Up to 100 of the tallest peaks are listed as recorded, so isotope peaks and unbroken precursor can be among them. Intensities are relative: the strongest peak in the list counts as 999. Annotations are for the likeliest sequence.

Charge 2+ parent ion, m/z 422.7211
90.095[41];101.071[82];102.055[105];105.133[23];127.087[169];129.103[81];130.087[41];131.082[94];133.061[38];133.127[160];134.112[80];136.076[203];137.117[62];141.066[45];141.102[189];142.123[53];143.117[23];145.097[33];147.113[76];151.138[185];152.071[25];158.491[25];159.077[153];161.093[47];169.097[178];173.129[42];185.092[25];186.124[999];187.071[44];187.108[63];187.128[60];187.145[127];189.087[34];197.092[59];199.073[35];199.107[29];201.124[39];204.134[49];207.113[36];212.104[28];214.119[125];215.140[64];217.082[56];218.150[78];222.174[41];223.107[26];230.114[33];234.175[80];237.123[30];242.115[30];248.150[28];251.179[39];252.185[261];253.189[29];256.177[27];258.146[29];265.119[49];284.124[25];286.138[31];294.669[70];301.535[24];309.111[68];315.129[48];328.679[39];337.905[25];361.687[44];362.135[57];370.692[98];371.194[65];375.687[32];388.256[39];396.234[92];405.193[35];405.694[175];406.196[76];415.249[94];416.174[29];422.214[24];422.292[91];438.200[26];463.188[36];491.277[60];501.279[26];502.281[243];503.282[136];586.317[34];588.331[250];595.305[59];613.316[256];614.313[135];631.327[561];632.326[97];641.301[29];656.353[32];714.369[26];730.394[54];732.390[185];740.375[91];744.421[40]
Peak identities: 151.138 y1 +K(+4); 252.185 y2 +T; 415.249 y3 +Y; 502.281 y4 +S; 631.327 y5 +E; 730.394 y6 +V; 214.119 b2 +NV; 133.127 y1-H2O; 134.112 y1-NH3; 234.175 y2-H2O; 613.316 y5-H2O; 197.092 b2-NH3; 186.124 a2; 189.087 internal ES-CO; 199.073 internal ES-H2O; 217.082 internal ES; 237.123 internal YT-CO; 265.119 internal YT; 102.055 immonium E; 136.076 immonium Y; 187.128 a2 iso1; 253.189 y2 iso1; 503.282 y4 iso1; 632.326 y5 iso1
Proposed peptide: NVESYTK(+4) (confidence 0.99)
Modifications: a SILAC label on K7 | Formula: C36H53[2H]4N9O14 | Mass error: +0.1 ppm | Share of listed intensity explained: 47% | Bonds covered: 6 of 6 | Source protein: Dolichyl-diphosphooligosaccharide--protein glycosyltransferase subunit 1 (RPN1, P04843) | Taxon: Homo sapiens | Precursor neutral mass: 843.428 Da | Residues the ladder does not order: none

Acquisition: The sample material stems from Homo sapiens. Recorded for this sample: strain: HAP1; material: cells; dose: 5 µM; time: 4 hours; extract: diGly (ubiquitin remnant) peptide enrichment. Protease for the digest: trypsin. Peptides were fragmented with HCD and the spectra were recorded on Q Exactive Plus.